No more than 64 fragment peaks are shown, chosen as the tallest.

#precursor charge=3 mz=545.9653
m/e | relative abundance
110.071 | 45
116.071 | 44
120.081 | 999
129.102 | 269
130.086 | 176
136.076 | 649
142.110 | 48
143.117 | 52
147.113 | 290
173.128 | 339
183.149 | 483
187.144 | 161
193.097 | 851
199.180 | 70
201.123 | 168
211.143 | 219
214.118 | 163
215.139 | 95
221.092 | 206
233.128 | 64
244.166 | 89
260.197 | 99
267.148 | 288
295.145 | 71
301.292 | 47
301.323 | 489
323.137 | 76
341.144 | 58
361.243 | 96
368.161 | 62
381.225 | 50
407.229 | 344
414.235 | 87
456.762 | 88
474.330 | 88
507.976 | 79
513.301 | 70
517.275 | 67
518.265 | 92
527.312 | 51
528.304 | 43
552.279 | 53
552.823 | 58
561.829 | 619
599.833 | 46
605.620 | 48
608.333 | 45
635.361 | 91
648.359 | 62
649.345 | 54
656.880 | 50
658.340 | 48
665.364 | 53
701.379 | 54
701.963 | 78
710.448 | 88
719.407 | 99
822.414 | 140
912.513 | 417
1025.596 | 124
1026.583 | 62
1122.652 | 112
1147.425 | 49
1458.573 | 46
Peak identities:
mz,ion
147.11,y1
407.23,y3
648.36,y5
719.41,y6
822.41,y7
201.12,b2
414.24,b4
527.31,b5
701.38,b7
129.10,y1-H2O
130.09,y1-NH3
517.28,y4-H2O
518.27,y4-NH3
173.13,a2
136.08,imm. Y
Leading candidate: TVVNISSLCALQPYK (confidence 0.99)
PTMs: none
Elemental formula: C73H122N18O22S
Calculated mass: 1634.8702 Da
Bonds covered: 9 of 14
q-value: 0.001
Source protein: Sepiapterin reductase (Spr, Q64105)
Residues: 152-166

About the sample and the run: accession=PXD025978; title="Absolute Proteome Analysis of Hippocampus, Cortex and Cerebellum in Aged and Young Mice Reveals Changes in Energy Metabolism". The sample comes from Mus musculus. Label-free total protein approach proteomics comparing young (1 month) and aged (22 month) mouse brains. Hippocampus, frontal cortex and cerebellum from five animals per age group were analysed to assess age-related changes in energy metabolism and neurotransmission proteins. Digestion enzyme: trypsin. Peptides were fragmented with HCD and the spectra were recorded on Q Exactive HF.